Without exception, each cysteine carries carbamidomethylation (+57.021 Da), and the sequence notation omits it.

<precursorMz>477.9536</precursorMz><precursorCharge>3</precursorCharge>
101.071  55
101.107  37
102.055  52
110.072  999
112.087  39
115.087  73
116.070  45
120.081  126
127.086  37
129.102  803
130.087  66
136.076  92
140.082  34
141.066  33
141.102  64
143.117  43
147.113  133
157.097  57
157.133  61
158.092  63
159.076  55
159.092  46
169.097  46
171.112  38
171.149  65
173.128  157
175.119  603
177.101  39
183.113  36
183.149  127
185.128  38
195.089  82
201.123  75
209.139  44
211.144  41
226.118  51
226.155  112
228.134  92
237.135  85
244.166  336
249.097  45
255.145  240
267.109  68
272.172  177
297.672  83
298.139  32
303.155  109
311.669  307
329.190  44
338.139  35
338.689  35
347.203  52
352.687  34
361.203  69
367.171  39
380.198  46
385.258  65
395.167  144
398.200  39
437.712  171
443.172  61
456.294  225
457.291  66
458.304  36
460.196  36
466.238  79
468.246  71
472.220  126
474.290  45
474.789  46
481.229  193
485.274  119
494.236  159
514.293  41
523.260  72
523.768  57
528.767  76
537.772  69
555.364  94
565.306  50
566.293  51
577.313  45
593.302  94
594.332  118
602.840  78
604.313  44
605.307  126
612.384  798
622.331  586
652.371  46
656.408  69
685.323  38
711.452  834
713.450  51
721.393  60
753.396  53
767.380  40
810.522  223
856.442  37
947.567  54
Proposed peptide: KVGAEHVVGVALPR
Confidence in the match: 99%
Modifications: none | Mass error: +2.2 ppm | Share of listed intensity explained: 66% | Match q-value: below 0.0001 | Neutral mass: 1430.839 Da
Fragment matches: 101.11 = a1 | 102.06 = imm. E | 110.07 = imm. H | 112.09 = imm. R-NH3 | 129.10 = int. VG-CO | 143.12 = int. VA-CO | 157.10 = int. VG | 157.13 = int. AL-CO | 158.09 = y1-NH3 | 171.11 = int. VA | 175.12 = y1 | 185.13 = int. AL | 209.14 = int. HV-CO | 211.14 = b2-NH3 | 228.13 = int. VGA | 237.14 = int. HV | 249.10 = int. EH-H2O | 255.15 = y2-NH3 | 267.11 = int. EH | 272.17 = y2 | 303.16 = b6-NH3^2+ | 311.67 = b6^2+ | 352.69 = b7-NH3^2+ | 361.20 = b7^2+ | 385.26 = y3 | 395.17 = int. GAEH | 456.29 = y4 | 468.25 = b5-NH3 | 474.29 = y9^2+ | 474.79 = y9^2+ iso1 | 485.27 = b5 | 555.36 = y5 | 594.33 = y12-NH3^2+ | 602.84 = y12^2+ | 604.31 = b6-H2O | 605.31 = b6-NH3 | 612.38 = y6 | 622.33 = b6 | 652.37 = y13^2+ | 711.45 = y7 | 721.39 = b7 | 810.52 = y8 | 947.57 = y9

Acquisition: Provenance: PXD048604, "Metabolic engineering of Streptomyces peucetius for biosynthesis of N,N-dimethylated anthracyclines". The sample analysed here came from Streptomyces peucetius subsp. caesius. Digested with trypsin. Measured on Q Exactive HF (HCD).